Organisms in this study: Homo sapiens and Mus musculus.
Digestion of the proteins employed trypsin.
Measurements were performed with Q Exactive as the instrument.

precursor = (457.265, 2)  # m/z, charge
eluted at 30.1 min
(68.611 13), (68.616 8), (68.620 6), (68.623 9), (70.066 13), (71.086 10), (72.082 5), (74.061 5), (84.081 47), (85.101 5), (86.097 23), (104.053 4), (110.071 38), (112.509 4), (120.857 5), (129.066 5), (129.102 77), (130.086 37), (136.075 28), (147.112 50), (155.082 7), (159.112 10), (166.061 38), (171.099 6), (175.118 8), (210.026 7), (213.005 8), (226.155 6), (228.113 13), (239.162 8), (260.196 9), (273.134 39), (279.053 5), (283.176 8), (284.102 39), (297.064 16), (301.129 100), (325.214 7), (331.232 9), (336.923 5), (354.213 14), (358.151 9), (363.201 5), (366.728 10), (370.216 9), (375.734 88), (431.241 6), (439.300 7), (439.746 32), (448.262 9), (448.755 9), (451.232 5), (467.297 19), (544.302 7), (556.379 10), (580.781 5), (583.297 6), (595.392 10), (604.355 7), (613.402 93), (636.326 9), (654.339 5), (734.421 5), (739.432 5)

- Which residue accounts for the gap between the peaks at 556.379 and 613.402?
  Delta = 57.023; match: glycine (G) (residue mass 57.021).

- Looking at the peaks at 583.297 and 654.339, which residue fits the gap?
  Subtraction gives 71.042, which matches the residue mass of alanine (A) (71.037).

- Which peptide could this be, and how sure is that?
  YHGPKALK (99%)

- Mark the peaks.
  y1 = 147.112, y2 = 260.196, y3 = 331.232, y5 = 556.379, y6 = 613.402, y7^2+ = 375.734, b2 = 301.129, b3 = 358.151, b5 = 583.297, b6 = 654.339, y1-18 = 129.102, y1-17 = 130.086, b6-18 = 636.326, a2 = 273.134, precursor-18^2+ = 448.262, precursor-17^2+ = 448.755, int. GP = 155.082, int. PK = 226.155, int. GPK = 283.176, int. GPKA = 354.213, imm. P = 70.066, imm. K-17 = 84.081, imm. L/I = 86.097, imm. H = 110.071, imm. Y = 136.075

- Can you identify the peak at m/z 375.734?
  The signal at m/z 375.734 corresponds to y7^2+, namely the last 7 residues (HGPKALK), charge 2+.

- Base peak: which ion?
  m/z 301.129 is due to b2, that is, the first 2 residues (YH), charge 1+.

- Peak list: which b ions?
  b2, b3, b5 and b6.